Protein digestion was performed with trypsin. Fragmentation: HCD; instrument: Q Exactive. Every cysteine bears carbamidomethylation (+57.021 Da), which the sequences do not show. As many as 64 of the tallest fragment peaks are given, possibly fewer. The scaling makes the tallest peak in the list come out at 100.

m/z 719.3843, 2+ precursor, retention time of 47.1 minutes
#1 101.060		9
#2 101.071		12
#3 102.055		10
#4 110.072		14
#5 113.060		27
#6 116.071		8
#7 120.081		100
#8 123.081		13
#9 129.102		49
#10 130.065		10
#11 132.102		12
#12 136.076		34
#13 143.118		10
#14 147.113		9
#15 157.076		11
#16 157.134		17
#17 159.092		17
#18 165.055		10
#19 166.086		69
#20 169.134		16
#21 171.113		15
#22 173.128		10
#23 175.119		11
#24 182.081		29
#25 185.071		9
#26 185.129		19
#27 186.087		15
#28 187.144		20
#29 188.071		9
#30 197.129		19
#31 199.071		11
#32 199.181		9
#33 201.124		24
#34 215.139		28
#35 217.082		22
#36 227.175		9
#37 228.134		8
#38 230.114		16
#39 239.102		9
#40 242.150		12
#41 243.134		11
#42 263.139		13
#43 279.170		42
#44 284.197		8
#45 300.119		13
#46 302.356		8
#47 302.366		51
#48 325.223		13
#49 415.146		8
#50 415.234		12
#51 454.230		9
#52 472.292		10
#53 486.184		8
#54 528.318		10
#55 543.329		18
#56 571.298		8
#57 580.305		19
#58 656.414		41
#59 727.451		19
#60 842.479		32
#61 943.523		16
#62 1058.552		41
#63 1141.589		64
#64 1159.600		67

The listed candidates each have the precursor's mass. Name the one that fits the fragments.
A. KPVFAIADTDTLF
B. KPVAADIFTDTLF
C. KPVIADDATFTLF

Select A (KPVFAIADTDTLF). The counts of b and y ions that match are 12 for A, 8 for B and 6 for C.

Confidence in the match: high
Identified fragments:
166.086: y1
279.170: y2
325.223: b3
472.292: b4
543.329: b5
656.414: b6
727.451: b7
842.479: b8
943.523: b9
1058.552: b10
1159.600: b11
580.305: b11^2+
1141.589: b11-H2O
571.298: b11-H2O^2+
157.134: int. AI-CO
169.134: int. PV-CO
185.129: int. AI
187.144: int. TL-CO
197.129: int. PV
199.071: int. DT-H2O
215.139: int. TL
217.082: int. DT
415.234: int. PVFA
528.318: int. PVFAI
120.081: F immonium